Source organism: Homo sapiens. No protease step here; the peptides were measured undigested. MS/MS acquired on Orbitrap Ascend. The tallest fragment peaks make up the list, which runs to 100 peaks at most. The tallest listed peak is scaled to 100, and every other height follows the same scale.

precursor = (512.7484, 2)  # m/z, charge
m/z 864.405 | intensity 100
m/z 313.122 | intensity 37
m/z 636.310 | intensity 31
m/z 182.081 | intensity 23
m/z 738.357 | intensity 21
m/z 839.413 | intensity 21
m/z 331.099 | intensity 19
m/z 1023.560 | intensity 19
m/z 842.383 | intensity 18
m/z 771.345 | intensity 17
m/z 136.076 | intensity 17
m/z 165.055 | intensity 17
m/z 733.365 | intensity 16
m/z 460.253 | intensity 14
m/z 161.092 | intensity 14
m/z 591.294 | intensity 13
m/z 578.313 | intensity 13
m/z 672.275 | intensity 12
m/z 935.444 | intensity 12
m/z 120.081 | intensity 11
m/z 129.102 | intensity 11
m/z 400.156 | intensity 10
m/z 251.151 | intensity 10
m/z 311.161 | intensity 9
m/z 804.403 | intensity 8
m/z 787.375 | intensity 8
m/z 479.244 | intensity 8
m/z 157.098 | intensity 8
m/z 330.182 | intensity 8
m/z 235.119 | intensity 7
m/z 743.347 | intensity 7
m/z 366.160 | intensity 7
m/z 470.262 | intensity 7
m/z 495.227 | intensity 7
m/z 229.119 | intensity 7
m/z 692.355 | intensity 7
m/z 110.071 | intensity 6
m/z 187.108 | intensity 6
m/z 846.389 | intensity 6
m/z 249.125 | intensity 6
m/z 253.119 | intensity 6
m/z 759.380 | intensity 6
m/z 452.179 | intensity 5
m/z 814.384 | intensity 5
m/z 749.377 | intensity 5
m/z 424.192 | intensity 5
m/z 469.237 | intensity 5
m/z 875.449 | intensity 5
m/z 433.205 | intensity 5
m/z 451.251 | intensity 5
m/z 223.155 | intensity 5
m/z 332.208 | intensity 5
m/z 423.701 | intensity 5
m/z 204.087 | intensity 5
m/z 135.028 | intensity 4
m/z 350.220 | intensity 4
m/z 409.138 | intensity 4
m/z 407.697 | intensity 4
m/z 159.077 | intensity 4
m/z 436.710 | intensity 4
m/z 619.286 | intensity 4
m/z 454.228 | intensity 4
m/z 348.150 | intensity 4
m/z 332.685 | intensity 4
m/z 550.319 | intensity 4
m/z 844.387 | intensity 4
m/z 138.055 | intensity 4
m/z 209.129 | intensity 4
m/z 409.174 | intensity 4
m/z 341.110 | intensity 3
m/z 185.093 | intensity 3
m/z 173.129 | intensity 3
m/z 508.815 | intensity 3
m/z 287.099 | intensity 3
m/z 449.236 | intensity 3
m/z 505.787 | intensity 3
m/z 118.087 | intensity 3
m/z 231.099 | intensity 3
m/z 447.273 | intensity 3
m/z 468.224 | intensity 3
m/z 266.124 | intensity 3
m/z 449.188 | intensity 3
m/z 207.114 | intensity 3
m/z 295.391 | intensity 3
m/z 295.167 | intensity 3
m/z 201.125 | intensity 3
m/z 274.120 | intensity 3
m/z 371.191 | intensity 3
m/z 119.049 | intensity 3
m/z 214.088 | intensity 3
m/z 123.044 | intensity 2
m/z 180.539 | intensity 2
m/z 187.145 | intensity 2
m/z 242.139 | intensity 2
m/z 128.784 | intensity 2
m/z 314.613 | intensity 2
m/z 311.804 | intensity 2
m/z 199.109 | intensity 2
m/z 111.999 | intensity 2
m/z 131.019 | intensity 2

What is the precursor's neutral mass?
Take the m/z, subtract 1.00728, multiply what remains by 2, and you get 1023.482 Da.

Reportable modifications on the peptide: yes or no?
No, nothing to report.

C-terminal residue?
Alanine, i.e. A.

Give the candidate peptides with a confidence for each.
- MPHLVNGDAA | 0.99

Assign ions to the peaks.
* 161.09 = y2
* 366.16 = b3
* 479.24 = b4
* 578.31 = b5
* 692.36 = b6
* 749.38 = b7
* 864.41 = b8
* 935.44 = b9
* 468.22 = b9++
* 348.15 = b3-H2O
* 846.39 = b8-H2O
* 423.70 = b8-H2O++
* 424.19 = b8-NH3++
* 451.25 = a4
* 550.32 = a5
* 287.10 = int. NGD
* 350.22 = int. HLV
* 447.27 = int. PHLV
* 110.07 = imm H

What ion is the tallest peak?
The m/z 864.405 peak is b8, meaning the first 8 residues (MPHLVNGD), charge 1+.

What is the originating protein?
Fibronectin type III domain-containing protein 3B (FNDC3B, Q53EP0), residues 26 to 35.

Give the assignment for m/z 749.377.
The peak at m/z 749.377 comes from b7, that is, the first 7 residues (MPHLVNG), charge 1+.

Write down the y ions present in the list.
y2.